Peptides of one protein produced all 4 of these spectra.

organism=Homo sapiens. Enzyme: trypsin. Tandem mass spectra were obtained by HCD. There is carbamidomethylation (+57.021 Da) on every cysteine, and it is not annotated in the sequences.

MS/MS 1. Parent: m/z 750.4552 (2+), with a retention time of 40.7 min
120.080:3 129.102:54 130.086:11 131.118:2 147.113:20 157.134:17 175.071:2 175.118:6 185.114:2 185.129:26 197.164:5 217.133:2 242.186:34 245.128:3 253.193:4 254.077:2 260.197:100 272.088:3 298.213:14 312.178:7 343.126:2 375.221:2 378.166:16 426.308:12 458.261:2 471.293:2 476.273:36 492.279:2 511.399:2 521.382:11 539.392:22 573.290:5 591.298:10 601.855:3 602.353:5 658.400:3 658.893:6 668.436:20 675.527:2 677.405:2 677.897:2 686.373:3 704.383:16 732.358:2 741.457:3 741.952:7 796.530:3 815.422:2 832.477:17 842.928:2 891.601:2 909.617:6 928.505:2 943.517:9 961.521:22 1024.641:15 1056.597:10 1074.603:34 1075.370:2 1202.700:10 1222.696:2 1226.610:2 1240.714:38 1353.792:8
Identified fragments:
mz,ion
147.113,y1+ +K
260.197,y2+ +L
375.221,y3+ +D
476.273,y4+ +T
591.298,y5+ +D
704.383,y6+ +L
832.477,y7+ +K
961.521,y8+ +E
1074.603,y9+ +L
1202.700,y10+ +K
601.855,y10++
658.400,y11++ +L
185.129,b2+ +AL
298.213,b3+ +L
426.308,b4+ +K
539.392,b5+ +L
668.436,b6+ +E
796.530,b7+ +K
909.617,b8+ +L
1024.641,b9+ +D
1240.714,b11+ +TD
1353.792,b12+ +L
677.405,b12++
129.102,y1-H2O+
130.086,y1-NH3+
242.186,y2-H2O+
458.261,y4-H2O+
573.290,y5-H2O+
686.373,y6-H2O+
943.517,y8-H2O+
1056.597,y9-H2O+
521.382,b5-H2O+
891.601,b8-H2O+
1222.696,b11-H2O+
157.134,a2+
511.399,a5+
741.457,prec-H2O++
Likeliest peptide: ALLKLEKLDTDLK
Confidence in the match: almost certain

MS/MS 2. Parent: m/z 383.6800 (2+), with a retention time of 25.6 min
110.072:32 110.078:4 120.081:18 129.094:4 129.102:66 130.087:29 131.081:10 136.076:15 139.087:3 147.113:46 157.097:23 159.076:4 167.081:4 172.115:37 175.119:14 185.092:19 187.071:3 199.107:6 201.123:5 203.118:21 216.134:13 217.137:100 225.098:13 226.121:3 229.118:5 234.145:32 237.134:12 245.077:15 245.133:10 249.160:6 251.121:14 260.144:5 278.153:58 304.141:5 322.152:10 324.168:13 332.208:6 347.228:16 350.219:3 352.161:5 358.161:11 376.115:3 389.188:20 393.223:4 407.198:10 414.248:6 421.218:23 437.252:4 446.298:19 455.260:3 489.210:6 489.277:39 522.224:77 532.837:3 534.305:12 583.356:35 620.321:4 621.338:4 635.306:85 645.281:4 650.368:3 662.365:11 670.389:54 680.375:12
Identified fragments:
mz,ion
147.113,y1+ +K
278.153,y2+ +M
407.198,y3+ +E
522.224,y4+ +D
635.306,y5+ +L
245.133,b2+ +ML
129.102,y1-H2O+
130.087,y1-NH3+
260.144,y2-H2O+
389.188,y3-H2O+
217.137,a2+
358.161,int. LDE
376.115,int. DEM
Likeliest peptide: MLDEMK
Confidence in the match: highly likely

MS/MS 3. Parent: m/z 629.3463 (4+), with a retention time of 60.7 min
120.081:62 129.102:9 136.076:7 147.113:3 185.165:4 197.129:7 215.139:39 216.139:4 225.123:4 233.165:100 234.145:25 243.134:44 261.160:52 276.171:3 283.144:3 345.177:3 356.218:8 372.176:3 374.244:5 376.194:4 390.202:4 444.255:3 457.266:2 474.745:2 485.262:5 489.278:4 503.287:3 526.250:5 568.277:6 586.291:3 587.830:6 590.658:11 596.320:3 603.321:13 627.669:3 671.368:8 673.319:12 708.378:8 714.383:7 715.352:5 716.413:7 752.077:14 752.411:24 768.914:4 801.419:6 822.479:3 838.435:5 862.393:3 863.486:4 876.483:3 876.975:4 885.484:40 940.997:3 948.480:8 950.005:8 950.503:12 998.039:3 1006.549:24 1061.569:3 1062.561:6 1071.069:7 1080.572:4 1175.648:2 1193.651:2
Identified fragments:
mz,ion
147.113,y1+ +K
234.145,y2+ +S
526.250,y4+ +YE
673.319,y5+ +F
801.419,y6+ +K
948.480,y7+ +F
474.745,y7++
1061.569,y8+ +I
587.830,y9++ +I
885.484,y14++
590.658,y14+++
950.005,y15++ +E
1006.549,y16++ +L
671.368,y16+++
1071.069,y17++ +E
714.383,y17+++
752.077,y18+++ +L
261.160,b2+ +LF
374.244,b3+ +L
503.287,b4+ +E
129.102,y1-H2O+
345.177,y3-H2O+
876.483,y14-H2O++
876.975,y14-NH3++
940.997,y15-H2O++
998.039,y16-NH3++
1062.561,y17-NH3++
233.165,a2+
215.139,int. LE-CO
225.123,int. LE-H2O
243.134,int. LE
276.171,int. FK
356.218,int. LEL
372.176,int. ELE
390.202,int. FLE
485.262,int. LELE
568.277,int. KFYE
596.320,int. PQVRD
120.081,imm F
136.076,imm Y
752.411,y18+++ M+1
950.503,y15++ M+1
Likeliest peptide: LFLELEPQVRDIIFKFYESK
Confidence in the match: almost certain

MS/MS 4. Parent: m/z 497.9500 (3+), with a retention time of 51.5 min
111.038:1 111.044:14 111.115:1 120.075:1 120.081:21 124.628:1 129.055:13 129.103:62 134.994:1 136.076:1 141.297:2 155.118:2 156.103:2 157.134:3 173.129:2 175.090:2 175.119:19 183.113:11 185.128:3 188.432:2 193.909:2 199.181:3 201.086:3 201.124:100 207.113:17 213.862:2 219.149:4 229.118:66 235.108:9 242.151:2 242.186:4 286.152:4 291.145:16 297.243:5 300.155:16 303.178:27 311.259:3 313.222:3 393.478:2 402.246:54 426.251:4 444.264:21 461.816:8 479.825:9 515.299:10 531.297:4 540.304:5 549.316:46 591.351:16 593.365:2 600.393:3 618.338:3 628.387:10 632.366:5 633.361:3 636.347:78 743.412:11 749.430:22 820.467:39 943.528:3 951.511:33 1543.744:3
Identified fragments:
mz,ion
175.119,y1+ +R
303.178,y2+ +Q
402.246,y3+ +V
549.316,y4+ +F
636.347,y5+ +S
749.430,y6+ +L
820.467,y7+ +A
951.511,y8+ +M
540.304,y9++ +K
632.366,y11++ +AL
229.118,b2+ +VE
300.155,b3+ +A
743.412,b7+
943.528,b9+ +LS
286.152,y2-NH3+
618.338,y5-H2O+
531.297,y9-H2O++
201.124,a2+
157.134,int. AL-CO
185.128,int. AL
201.086,int. EA
207.113,int. SF-CO
235.108,int. SF
242.186,int. LK
313.222,int. ALK
444.264,int. ALKM
120.081,imm F
Likeliest peptide: VEALKMALSFVQR
Confidence in the match: almost certain

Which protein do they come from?
COP9 signalosome complex subunit 1 (GPS1, Q13098).

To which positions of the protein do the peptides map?
VEALKMALSFVQR (72-84), ALLKLEKLDTDLK (138-150), LFLELEPQVRDIIFKFYESK (318-337), MLDEMK (344-349).

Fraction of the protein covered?
Covered residues: 52/491 (11%).